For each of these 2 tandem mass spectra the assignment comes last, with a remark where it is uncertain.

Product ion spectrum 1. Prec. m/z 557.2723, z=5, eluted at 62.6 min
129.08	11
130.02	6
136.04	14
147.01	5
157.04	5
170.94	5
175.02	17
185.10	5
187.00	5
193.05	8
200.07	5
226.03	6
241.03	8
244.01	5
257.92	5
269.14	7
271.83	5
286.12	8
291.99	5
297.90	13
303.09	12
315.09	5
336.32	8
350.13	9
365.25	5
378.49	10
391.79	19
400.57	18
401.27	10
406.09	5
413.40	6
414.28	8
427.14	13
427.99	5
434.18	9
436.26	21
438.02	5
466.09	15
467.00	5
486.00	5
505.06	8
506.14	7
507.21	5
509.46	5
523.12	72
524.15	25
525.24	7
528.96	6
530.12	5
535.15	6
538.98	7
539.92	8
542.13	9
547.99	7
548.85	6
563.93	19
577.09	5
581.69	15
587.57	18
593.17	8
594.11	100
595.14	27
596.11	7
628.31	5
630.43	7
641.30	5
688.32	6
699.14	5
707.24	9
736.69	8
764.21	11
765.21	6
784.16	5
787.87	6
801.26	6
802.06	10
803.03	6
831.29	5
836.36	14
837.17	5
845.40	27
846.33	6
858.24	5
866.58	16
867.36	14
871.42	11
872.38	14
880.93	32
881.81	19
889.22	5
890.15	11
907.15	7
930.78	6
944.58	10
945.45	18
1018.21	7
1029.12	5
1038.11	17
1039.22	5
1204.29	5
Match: AGPAHAGHTAPMRPSYSAQEGLAGYQR isolated at M+1 [fairly confident]; else ALAEENKNTVDVENGASM(ox)AGYADLKR [doubtful]
Calculated mass: 2780.3201 Da; Explained intensity: 51%; Observed mass: 2781.325 Da (M+1 peak)
Annotation (top candidate):
mz,ion
129.08,b2
136.04,imm Y
157.04,y1-H2O
175.02,y1
226.03,b3
286.12,y2-NH3
303.09,y2
350.13,b8++
400.57,b9++
434.18,b5
436.26,b10++
466.09,y3
467.00,y3 M+1
523.12,y4
524.15,y4 M+1
563.93,b17+++
587.57,b18+++
594.11,y5
595.14,y5 M+1
628.31,b13++
699.14,b8
707.24,y6
764.21,y7 or y14++
802.06,b16++
836.36,b17-H2O++
845.40,b17++
871.42,b10
880.93,b18++
1038.11,b21++

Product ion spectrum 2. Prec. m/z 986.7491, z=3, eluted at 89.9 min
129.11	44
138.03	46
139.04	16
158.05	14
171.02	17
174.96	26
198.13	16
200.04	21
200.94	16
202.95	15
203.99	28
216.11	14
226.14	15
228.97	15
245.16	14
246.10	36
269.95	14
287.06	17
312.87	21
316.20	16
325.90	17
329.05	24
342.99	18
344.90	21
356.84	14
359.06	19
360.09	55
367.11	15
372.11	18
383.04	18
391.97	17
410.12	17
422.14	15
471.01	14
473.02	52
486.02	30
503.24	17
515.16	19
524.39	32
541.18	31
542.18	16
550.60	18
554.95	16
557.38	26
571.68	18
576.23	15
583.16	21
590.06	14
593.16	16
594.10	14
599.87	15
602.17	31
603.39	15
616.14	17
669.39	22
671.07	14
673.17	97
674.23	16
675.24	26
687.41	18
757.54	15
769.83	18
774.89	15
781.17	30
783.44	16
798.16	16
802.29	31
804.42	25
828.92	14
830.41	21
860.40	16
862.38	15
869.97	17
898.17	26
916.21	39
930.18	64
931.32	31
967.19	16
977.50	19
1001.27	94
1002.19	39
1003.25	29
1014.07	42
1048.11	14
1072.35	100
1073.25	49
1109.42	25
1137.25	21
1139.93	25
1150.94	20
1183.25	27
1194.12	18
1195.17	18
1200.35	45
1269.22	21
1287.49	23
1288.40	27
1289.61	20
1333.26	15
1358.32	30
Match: KQDDADQDMM(ox)M(ox)AGMASQAAQEAEINAR [doubtful]; else KQDDADQDM(ox)MM(ox)AGMASQAAQEAEINAR [doubtful]; else KQDDADQDMM(ox)MAGM(ox)ASQAAQEAEINAR [doubtful]; else KQDDADQDMMM(ox)AGM(ox)ASQAAQEAEINAR [doubtful]
Observed mass: 2957.225 Da
Annotation (top candidate):
mz,ion
129.11,b2++
174.96,y1
228.97,a2 or y2-NH3
246.10,y2
342.99,y3-NH3
360.09,y3
372.11,b3
473.02,y4
524.39,b9++
602.17,y5
673.17,y6 or b6
802.29,y7
898.17,b8-H2O
916.21,b8
930.18,y8
931.32,y8 M+1
1001.27,y9
1002.19,y9 M+1
1072.35,y10
1073.25,y10 M+1
1194.12,b10
1200.35,y11
1287.49,y12
1358.32,y13

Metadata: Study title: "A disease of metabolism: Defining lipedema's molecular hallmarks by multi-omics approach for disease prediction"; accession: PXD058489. organism=Homo sapiens. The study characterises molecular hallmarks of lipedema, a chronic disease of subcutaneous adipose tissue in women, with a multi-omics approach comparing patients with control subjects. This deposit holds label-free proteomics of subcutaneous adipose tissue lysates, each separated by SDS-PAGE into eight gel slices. Recorded for this sample: run type: fraction series; material: subcutaneous adipose tissue; fraction: gel slice 1. Digested with trypsin. Recorded on Orbitrap Fusion Lumos. Fragment masses are of low resolution, good to about 0.5 m/z.